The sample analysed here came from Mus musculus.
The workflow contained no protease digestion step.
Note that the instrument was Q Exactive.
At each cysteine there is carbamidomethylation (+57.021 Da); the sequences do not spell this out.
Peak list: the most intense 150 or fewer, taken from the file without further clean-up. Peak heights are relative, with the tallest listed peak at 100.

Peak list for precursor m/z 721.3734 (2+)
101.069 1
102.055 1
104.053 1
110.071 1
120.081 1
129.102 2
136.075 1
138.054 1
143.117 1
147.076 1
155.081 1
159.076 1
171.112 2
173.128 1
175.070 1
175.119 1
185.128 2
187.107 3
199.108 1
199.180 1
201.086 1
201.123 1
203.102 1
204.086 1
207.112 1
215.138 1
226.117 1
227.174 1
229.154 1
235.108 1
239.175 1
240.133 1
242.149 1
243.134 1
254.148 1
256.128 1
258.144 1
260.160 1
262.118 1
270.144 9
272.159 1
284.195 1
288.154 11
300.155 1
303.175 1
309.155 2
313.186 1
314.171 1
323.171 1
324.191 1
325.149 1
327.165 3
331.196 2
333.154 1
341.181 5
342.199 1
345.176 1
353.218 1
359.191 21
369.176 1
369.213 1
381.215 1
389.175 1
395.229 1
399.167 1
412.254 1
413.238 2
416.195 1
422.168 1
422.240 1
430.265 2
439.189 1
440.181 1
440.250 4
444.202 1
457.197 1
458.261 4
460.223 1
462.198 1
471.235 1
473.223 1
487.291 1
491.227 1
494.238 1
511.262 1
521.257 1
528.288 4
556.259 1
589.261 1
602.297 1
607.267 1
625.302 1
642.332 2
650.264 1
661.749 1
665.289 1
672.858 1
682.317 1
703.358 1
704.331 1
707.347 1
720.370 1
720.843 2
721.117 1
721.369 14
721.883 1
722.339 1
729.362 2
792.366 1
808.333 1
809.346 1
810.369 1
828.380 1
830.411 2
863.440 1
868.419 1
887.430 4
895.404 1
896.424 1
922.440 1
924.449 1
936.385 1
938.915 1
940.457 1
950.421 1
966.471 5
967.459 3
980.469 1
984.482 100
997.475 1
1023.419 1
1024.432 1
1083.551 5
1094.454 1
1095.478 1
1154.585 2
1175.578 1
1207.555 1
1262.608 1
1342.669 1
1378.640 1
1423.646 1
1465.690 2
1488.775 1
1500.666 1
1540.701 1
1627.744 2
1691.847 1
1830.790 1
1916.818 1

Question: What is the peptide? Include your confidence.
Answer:
  SSIAVPGTSNPQQR, 0.99

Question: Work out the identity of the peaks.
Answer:
- internal AV-CO, 143.117
- a_2, 147.076
- internal PG, 155.081
- internal GT, 159.076
- internal AV, 171.112
- internal SI-CO, 173.128
- b_2, 175.070
- y_1, 175.119
- internal IA, 185.128
- internal SI, 201.123
- internal PQ, 226.117
- internal VPG, 254.148
- internal PGT, 256.128
- a_3, 260.160
- b_3-H2O, 270.144
- internal SIA, 272.159
- internal IAV, 284.195
- b_3, 288.154
- y_2, 303.175
- a_4, 331.196
- b_4-H2O, 341.181
- b_4, 359.191
- a_5, 430.265
- b_5-H2O, 440.250
- b_5, 458.261
- y_4-NH3, 511.262
- y_4, 528.288
- y_5-NH3, 625.302
- y_5, 642.332
- parent 2+, 721.369
- y_6, 729.362
- y_7, 830.411
- y_8, 887.430
- y_9-H2O, 966.471
- y_9-NH3, 967.459
- y_9, 984.482
- y_10, 1083.551
- y_11, 1154.585